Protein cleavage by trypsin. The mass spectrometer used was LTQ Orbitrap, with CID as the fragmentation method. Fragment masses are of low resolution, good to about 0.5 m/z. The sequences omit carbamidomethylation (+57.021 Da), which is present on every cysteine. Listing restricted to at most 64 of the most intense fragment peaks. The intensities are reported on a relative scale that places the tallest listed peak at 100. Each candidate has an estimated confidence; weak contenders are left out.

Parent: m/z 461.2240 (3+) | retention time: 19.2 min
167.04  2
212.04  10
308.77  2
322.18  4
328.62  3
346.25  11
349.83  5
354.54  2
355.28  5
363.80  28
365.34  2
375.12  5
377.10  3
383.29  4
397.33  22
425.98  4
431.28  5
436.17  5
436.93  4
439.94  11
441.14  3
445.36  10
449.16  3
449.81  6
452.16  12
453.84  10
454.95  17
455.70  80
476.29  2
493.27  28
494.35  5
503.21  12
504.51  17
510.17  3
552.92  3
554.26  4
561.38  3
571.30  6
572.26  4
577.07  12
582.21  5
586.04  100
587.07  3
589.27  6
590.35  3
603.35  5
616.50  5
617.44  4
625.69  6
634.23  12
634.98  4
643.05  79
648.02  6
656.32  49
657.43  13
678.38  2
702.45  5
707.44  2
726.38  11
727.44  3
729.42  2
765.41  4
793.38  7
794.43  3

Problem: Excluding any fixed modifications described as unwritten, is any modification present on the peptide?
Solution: No reportable modification.

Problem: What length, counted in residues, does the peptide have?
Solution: It has 11 residues.

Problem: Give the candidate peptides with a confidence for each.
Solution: PNYTLHYFNGR
Confidence in the match: secure

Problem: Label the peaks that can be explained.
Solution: 212.04 (b2); 346.25 (y3); 363.80 (b6(2+)); 375.12 (b3); 397.33 (y6(2+)); 445.36 (b7(2+)); 453.84 (y7(2+)); 493.27 (y4); 494.35 (y4 isotope); 504.51 (y8(2+)); 571.30 (b5-H2O); 586.04 (y9(2+)); 589.27 (b5); 643.05 (y10(2+)); 656.32 (y5); 657.43 (y5 isotope); 726.38 (b6); 727.44 (b6 isotope); 793.38 (y6); 794.43 (y6 isotope)

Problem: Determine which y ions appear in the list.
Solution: y3, y4, y5, y6, y7, y8, y9 and y10.

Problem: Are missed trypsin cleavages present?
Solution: There are none.